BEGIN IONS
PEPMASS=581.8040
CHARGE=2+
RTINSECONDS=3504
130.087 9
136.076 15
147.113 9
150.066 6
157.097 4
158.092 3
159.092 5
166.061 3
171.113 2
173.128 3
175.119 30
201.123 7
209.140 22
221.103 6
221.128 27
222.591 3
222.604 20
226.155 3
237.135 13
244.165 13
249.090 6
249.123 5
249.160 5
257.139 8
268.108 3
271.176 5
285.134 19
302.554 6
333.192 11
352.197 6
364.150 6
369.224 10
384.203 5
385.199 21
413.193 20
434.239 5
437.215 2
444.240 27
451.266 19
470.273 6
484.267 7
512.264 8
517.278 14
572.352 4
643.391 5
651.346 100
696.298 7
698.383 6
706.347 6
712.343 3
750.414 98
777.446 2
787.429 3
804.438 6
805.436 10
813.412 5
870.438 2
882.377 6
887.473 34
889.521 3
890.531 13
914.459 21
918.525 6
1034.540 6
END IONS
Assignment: GAFHVAEYIR
Confidence: 99%
Molecular formula: C54H79N15O14 | Monoisotopic mass: 1161.5931 Da | Precursor mass error: +0.3 ppm | Share of listed intensity explained: 62% | Bond coverage: 6 of 9 | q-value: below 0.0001 | Source protein: Protein NLRC3 (KK1_012516, A0A151TGR1) | Location: 207-216 | Residues whose order the peaks leave open: G1-A2, A6-E7, Y8-I9
Identified fragments:
imm Y: 136.076
y1-17: 158.092
internal-VA: 171.113
y1: 175.119
internal-HV-28: 209.140
internal-HV: 237.135
internal-FH-28: 257.139
y2-17: 271.176
internal-FH: 285.134
internal-AEY: 364.150
internal-FHV: 384.203
a4: 385.199
b4: 413.193
y3-17: 434.239
internal-HVAE: 437.215
y7^2+: 444.240
y3: 451.266
a5: 484.267
b5: 512.264
y5: 651.346
b7: 712.343
y6: 750.414
y7: 887.473
y8: 1034.540

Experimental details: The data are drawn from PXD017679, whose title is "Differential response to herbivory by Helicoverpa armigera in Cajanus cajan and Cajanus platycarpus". The sample comes from Cajanus cajan. The sample: material: leaf. The protease here was trypsin. Spectrometer: Q Exactive HF.